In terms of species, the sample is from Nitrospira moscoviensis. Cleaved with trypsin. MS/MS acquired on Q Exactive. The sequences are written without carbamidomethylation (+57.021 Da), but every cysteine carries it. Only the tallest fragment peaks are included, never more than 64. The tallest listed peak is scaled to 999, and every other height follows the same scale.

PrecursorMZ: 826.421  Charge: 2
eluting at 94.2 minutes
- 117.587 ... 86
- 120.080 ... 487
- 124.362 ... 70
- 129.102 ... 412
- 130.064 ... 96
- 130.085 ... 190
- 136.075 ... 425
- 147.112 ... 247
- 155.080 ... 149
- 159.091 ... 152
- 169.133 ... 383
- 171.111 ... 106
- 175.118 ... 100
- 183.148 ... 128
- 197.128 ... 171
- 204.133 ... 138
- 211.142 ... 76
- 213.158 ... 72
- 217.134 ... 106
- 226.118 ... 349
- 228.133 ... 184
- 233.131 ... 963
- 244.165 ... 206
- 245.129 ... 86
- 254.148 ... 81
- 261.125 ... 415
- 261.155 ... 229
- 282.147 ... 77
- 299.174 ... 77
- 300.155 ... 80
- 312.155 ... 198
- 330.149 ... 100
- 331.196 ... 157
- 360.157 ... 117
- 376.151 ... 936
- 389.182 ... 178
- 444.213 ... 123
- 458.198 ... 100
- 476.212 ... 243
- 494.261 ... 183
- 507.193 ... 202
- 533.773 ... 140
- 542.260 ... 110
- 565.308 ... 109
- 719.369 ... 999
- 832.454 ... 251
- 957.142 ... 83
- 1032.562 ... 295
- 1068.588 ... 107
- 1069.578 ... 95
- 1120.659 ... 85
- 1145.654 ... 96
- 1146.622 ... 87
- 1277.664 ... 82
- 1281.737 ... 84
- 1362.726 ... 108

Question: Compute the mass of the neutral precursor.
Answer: The m/z less the proton mass (1.00728), all multiplied by 2, is 1650.827 Da.

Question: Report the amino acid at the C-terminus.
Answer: Lysine, written K.

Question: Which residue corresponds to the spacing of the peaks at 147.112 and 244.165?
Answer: The gap amounts to 97.053; the matching residue is proline (P) at residue mass 97.053.

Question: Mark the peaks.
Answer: 147.112 (y1 +K), 244.165 (y2 +P), 331.196 (y3 +S), 494.261 (y4 +Y), 719.369 (y6 +PQ), 832.454 (y7 +L), 1032.562 (y9 +SL), 1145.654 (y10 +L), 261.125 (b2 +M(+15.99)I), 376.151 (b3 +D), 507.193 (b4 +M), 129.102 (y1-H2O), 130.085 (y1-NH3), 197.128 (b2-CH4SO), 312.155 (b3-CH4SO), 233.131 (a2), 183.148 (LP-CO internal), 211.142 (LP internal), 217.134 (ML-CO internal), 226.118 (PQ internal), 245.129 (ML internal), 360.157 (IDM internal), 389.182 (PQY internal), 476.212 (PQYS internal), 136.075 (imm(Y))

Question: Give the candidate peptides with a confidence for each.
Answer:
  M(+15.99)IDMLSLLPQYSPK (prob. 0.90)
  MIDM(+15.99)LSLLPQYSPK (prob. 0.10)
The site of the modification is ambiguous.

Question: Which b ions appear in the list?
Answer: b2, b3 and b4.

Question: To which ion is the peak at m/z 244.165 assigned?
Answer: The peak at m/z 244.165 is y2: the last 2 residues (PK), charge 1+.

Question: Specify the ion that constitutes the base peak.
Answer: m/z 719.369 corresponds to y6, i.e. the last 6 residues (PQYSPK), charge 1+.

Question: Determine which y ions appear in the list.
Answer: y1, y2, y3, y4, y6, y7, y9 and y10.